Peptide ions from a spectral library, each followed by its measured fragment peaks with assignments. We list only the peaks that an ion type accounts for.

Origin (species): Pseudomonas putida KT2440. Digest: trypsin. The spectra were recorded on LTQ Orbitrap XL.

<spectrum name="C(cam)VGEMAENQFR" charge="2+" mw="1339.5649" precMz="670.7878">
<moz>133.0428 173.0915 175.1188 201.0864 232.1107 260.1052 317.1254 564.2934 693.3271 764.3683 895.4015 1081.4675</moz>
<intensity>19 14 10 6 100 22 8 5 5 19 18 68</intensity>
<ann>"a1+" "internal AE-CO" "y1+" "internal AE" "a2+" "b2+" "b3+" "y4+" "y5+" "y6+" "y7+" "y9+"</ann>
</spectrum>
Estimated probability: 0.99

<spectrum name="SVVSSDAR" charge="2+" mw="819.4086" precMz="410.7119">
<moz>72.0814 159.1128 175.1189 187.1080 246.1561 535.2462 634.3145</moz>
<intensity>100 69 32 28 13 20 33</intensity>
<ann>"immonium V" "a2+" "y1+" "b2+" "y2+" "y5+" "y6+"</ann>
</spectrum>
Estimated probability: 0.98

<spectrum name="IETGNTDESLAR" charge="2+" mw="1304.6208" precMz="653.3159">
<moz>175.1185 215.1384 243.1332 446.2722 523.7426 575.3066 690.3442 791.3841 962.4471 1046.4646 1063.4983 1192.5249</moz>
<intensity>16 75 82 13 4 9 23 20 33 4 100 4</intensity>
<ann>"y1+" "a2+" "b2+" "y4+" "y10-NH3++" "y5+" "y6+" "y7+" "y9+" "y10-NH3+" "y10+" "y11+"</ann>
</spectrum>
Estimated probability: 0.99